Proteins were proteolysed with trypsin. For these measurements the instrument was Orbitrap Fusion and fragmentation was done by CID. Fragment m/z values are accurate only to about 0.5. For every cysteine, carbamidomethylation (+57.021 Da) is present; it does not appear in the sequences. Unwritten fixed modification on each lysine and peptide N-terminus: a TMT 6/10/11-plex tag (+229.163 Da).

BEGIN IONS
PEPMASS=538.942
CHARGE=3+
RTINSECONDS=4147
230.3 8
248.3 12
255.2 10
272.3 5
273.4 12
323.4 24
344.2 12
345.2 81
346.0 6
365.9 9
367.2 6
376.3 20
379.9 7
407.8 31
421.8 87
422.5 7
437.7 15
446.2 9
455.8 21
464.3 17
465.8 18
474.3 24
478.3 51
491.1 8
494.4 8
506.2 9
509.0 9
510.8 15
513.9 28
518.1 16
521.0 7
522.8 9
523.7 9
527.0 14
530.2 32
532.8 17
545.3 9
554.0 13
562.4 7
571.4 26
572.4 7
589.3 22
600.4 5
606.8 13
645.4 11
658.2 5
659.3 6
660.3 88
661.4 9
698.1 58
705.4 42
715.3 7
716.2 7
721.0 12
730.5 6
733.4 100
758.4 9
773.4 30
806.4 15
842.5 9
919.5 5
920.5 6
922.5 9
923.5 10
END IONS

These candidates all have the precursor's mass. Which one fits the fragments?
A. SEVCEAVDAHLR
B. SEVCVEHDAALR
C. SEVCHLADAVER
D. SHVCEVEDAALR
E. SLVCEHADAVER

Result: C, SEVCHLADAVER. Matching b and y ions: 6 for A, 6 for B, 15 for C, 6 for D and 8 for E.

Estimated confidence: very high, 99%
Fragment ions:
474.3	y4
589.3	y5
660.3	y6
773.4	y7
455.8	y8++
446.2	b2
545.3	b3
705.4	b4
842.5	b5
421.8	b5++
478.3	b6++
513.9	b7++
606.8	b9++
721.0	b11++
562.4	b8-H2O++
571.4	b8++ or y5-H2O
661.4	y6 M+1